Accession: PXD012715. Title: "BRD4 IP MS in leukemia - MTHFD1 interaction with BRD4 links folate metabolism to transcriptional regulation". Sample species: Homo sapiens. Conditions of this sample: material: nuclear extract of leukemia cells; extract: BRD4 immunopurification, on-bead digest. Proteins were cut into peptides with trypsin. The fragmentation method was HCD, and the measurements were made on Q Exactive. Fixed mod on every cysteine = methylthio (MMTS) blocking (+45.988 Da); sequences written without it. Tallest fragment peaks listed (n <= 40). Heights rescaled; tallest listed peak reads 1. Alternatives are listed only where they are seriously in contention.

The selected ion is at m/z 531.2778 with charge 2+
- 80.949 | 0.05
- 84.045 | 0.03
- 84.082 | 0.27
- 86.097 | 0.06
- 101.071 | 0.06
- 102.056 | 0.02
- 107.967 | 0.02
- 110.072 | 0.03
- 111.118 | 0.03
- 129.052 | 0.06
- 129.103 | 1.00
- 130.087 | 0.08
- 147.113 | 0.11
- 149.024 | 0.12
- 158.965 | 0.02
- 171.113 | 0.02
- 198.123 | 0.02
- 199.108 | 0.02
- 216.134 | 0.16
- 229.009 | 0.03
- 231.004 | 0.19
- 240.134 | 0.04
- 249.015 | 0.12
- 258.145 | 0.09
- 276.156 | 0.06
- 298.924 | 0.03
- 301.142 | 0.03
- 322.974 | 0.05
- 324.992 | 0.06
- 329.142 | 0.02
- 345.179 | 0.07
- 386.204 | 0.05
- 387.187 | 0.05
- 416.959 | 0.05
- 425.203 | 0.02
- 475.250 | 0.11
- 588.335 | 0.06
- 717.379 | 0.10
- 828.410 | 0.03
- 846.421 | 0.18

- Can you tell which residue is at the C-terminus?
  Lysine (K).

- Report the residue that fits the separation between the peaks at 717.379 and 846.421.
  Taking the difference yields 129.042, in agreement with glutamate (E), residue mass 129.043.

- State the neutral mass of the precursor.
  Using (m/z − 1.00728) × 2, the mass is 1060.541 Da.

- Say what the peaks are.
  y1+: 147.113
y2+: 276.156
y4+: 475.250
y5+: 588.335
y6+: 717.379
y7+: 846.421
b2+: 216.134
b3+: 345.179
y1-H2O+: 129.103
y1-NH3+: 130.087
y2-H2O+: 258.145
y3-H2O+: 386.204
y3-NH3+: 387.187
y7-H2O+: 828.410
b2-H2O+: 198.123
b2-NH3+: 199.108
imm. E-H2O: 84.045
imm. K-NH3: 84.082
imm. L/I: 86.097
imm. Q: 101.071
imm. E: 102.056

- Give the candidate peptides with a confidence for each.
  SKEELAQEK (99%)

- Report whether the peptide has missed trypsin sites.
  1, on the C-terminal side of K2.